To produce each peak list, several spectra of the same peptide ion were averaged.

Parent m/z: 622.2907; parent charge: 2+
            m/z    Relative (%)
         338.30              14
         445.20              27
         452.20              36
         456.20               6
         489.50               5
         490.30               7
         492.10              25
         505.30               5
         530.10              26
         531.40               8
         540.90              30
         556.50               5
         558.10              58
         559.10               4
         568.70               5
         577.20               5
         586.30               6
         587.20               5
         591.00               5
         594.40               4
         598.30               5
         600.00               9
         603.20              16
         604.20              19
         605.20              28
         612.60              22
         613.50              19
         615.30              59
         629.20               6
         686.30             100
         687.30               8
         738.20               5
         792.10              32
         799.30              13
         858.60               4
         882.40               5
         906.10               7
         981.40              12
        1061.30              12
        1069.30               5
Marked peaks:
mz,ion
338.30,y2
452.20,y3
615.30,y4
686.30,y5
799.30,y6
445.20,b4
558.10,b5
629.20,b6
792.10,b7
1069.30,b9
598.30,y4-NH3
559.10,b5 13C
687.30,y5 13C
Suggested sequence: Q[Gln->pyro-Glu]FADIAYNYR 98%
Mods: cyclisation to pyroglutamate on Q1; Molecular formula: C58H78N14O17; Calculated mass: 1242.5669 Da; Explained intensity: 55%; Backbone bonds with an ion: 6 of 9; Protein match: Phenylalanine-4-hydroxylase (Pah, P04176); Location: 160-169; Species: Rattus norvegicus; Residues whose order the peaks leave open: Q1-D4

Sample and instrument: Organism: Rattus norvegicus. Dissociation method: CID. MS2 resolution: low (0.5 m/z tolerance).